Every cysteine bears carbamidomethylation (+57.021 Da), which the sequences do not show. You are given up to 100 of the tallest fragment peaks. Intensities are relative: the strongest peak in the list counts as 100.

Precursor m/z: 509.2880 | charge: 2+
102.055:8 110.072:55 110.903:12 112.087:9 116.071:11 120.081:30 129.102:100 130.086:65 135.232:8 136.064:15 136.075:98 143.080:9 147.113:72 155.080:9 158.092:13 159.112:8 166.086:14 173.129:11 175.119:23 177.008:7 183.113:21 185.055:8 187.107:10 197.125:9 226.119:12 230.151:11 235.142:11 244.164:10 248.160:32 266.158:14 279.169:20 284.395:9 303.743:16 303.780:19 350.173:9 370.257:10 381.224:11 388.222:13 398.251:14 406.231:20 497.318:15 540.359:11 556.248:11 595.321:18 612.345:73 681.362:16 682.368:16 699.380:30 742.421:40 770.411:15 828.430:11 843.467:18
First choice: RGAIVDSATK
Reliability: 0.99
Modified residues: none
Elemental formula: C42H76N14O15
Error: -0.0 ppm
Intensity explained: 50%
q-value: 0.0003
Measured neutral mass: 1016.561 Da
Order taken from the database: R1-I4
What each peak is:
112.09 immonium R-NH3
129.10 y1-H2O
130.09 y1-NH3
147.11 y1
230.15 y2-H2O
248.16 y2
370.26 a4
381.22 b4-NH3
388.22 y4-H2O
398.25 b4
406.23 y4
497.32 b5
595.32 b6-NH3
612.35 b6
681.36 b7-H2O
699.38 b7
742.42 a8
770.41 b8

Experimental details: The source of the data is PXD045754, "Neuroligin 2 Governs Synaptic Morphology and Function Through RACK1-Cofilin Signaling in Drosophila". The sample material stems from Drosophila melanogaster. The sample: extract: affinity pull-down. The digest was prepared with trypsin. Precursors were fragmented using HCD; instrument: Q Exactive.